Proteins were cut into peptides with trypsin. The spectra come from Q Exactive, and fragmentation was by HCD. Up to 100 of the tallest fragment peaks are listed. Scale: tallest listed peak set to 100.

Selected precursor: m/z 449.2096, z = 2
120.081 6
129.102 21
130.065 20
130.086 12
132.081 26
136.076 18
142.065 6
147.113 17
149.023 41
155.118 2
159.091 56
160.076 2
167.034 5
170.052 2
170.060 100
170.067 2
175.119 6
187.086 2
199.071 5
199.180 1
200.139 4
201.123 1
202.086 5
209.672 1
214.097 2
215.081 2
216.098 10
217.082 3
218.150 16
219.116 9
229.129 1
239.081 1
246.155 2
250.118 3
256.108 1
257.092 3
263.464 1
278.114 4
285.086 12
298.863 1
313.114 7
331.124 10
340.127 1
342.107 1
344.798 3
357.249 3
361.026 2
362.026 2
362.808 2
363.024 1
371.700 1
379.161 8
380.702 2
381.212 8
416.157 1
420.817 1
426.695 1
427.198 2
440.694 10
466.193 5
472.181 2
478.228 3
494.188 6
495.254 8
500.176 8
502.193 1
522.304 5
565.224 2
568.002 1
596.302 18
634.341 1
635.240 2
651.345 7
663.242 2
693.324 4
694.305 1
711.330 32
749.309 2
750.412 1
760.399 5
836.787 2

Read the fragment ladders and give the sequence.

The precursor appears at m/z 449.2096 with charge 2+; its neutral mass is 896.405 Da.

y-ion ladder, read starting at the C-terminus, from H2O plus a proton (19.018):
y1 147.113: +128.095 = K
y2 218.150: +71.037 = A
y3 381.212: +163.062 = Y
y4 495.254: +114.042 = N
y5 596.302: +101.048 = T
y6 711.330: +115.028 = D
Interval from the last y ion to the full peptide (MH+): 186.08 = W

WDTNYAK is the matched peptide, and its calculated mass is 896.403 Da.

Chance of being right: 0.99
Ion assignments: 147.11 (y1), 218.15 (y2), 381.21 (y3), 495.25 (y4), 596.30 (y5), 711.33 (y6), 129.10 (y1-18), 130.09 (y1-17), 200.14 (y2-18), 201.12 (y2-17), 478.23 (y4-17), 693.32 (y6-18), 694.31 (y6-17), 500.18 (b4-17), 663.24 (b5-17), 440.69 (p-17^2), 313.11 (int. DTN-18), 331.12 (int. DTN), 379.16 (int. TNY), 494.19 (int. DTNY), 136.08 (Y immonium), 159.09 (W immonium)